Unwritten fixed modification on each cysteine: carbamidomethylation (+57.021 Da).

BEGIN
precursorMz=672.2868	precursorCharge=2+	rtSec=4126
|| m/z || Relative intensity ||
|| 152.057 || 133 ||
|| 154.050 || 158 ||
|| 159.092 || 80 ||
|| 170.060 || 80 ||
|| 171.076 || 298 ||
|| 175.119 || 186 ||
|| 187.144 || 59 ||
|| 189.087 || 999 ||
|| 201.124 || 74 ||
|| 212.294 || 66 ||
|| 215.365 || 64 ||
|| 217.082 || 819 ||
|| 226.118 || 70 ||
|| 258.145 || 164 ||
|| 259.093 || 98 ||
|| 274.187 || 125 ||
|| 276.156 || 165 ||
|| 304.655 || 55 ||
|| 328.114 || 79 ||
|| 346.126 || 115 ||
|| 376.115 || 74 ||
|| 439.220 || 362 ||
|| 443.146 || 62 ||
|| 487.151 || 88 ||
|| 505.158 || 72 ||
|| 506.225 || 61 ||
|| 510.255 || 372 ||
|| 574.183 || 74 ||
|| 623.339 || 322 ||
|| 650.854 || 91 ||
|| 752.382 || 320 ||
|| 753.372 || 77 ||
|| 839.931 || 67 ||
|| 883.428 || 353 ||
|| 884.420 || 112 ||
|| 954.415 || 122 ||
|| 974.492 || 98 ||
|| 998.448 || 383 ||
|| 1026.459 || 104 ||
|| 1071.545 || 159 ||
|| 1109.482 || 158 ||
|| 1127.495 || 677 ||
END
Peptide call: SEEDMELAYEK
Confidence: very strong
Modified residues: none
Monoisotopic mass: 1342.5599 Da
Intensity explained: 70%
Bond coverage: 8 of 10
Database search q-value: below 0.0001
Organism: Aquifex aeolicus
Stretches of unproven order: S1-E2, E10-K11
Fragment annotation: 189.087 = a2 | 217.082 = b2 | 258.145 = y2-H2O | 259.093 = EE internal | 276.156 = y2 | 328.114 = b3-H2O | 346.126 = b3 | 376.115 = EDM internal | 439.220 = y3 | 443.146 = b4-H2O | 505.158 = EEDM internal | 510.255 = y4 | 574.183 = b5-H2O | 623.339 = y5 | 752.382 = y6 | 883.428 = y7 | 998.448 = y8 | 1109.482 = y9-H2O | 1127.495 = y9

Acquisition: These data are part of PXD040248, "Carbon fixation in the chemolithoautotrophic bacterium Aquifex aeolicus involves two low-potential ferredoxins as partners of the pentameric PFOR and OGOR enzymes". Taxonomy: Aquifex aeolicus. Conditions of this sample: strain: VF5; material: cells; medium: SME mineral medium with thiosulfate under H2/CO2; time: late exponential phase; extract: total protein extract (5% SDS), S-Trap digestion. Digest: trypsin. MS2 spectra: HCD, acquired on Q Exactive.